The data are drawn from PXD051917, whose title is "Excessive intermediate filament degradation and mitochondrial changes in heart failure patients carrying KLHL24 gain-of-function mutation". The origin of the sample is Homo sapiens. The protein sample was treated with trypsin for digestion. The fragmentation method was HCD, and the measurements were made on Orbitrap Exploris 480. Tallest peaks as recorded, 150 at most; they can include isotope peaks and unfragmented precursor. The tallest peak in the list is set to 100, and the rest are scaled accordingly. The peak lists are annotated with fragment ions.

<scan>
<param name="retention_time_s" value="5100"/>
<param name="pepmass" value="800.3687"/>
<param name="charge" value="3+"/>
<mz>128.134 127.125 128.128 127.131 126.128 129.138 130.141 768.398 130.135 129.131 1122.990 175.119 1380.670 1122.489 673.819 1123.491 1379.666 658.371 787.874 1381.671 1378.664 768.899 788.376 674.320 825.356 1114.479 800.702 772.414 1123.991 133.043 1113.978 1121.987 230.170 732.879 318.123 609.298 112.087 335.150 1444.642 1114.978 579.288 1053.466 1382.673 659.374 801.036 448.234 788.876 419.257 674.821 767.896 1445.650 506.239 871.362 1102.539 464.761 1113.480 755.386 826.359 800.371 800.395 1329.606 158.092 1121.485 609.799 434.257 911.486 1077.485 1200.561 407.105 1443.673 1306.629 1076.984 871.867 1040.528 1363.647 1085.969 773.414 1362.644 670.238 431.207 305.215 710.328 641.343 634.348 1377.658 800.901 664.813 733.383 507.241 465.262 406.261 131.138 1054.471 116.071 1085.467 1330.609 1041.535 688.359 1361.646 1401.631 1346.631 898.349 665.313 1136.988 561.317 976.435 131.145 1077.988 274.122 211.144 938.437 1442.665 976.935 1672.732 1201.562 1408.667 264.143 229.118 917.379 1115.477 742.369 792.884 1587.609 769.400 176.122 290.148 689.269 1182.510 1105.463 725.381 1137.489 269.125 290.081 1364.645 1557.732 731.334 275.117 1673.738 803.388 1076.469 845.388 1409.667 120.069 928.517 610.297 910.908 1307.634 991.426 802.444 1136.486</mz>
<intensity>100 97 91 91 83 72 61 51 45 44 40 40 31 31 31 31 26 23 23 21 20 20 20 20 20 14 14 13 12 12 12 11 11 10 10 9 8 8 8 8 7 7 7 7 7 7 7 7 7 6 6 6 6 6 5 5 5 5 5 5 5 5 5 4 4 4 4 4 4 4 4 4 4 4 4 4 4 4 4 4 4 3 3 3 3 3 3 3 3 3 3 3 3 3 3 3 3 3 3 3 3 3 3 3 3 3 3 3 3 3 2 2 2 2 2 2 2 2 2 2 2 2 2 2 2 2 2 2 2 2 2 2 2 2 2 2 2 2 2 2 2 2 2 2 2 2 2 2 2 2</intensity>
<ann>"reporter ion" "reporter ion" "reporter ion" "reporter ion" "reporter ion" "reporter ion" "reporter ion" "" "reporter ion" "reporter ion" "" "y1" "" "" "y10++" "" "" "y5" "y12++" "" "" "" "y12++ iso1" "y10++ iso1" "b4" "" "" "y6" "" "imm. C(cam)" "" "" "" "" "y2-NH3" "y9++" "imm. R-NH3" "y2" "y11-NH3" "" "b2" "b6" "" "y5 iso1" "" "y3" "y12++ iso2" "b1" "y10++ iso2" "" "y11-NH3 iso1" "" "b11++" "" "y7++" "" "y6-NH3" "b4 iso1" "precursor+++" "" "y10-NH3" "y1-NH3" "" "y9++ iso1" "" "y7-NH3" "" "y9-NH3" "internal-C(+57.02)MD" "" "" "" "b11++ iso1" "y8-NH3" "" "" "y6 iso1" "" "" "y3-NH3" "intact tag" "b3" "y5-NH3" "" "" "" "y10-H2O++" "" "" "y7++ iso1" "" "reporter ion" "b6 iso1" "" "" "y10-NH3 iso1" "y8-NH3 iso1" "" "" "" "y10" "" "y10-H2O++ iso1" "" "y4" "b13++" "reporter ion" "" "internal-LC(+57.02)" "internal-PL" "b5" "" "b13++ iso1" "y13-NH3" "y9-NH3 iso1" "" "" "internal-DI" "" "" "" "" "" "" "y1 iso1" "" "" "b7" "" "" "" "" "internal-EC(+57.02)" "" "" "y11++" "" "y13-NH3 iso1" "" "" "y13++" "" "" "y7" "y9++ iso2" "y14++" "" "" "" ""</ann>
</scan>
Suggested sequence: (+304.21)-NC(+57.02)MDIDEC(+57.02)ERNPLLC(+57.02)R
Confidence: 99%
Elemental formula: C89[13C]7H160N28[15N]2O33S4
Calculated monoisotopic mass: 2398.0822 Da
Share of listed intensity explained: 68%
Cleavages seen: 14 of 15
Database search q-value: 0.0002
Protein match: Fibrillin-2 (FBN2, P35556)
Position in protein: 1155-1170
Species: Homo sapiens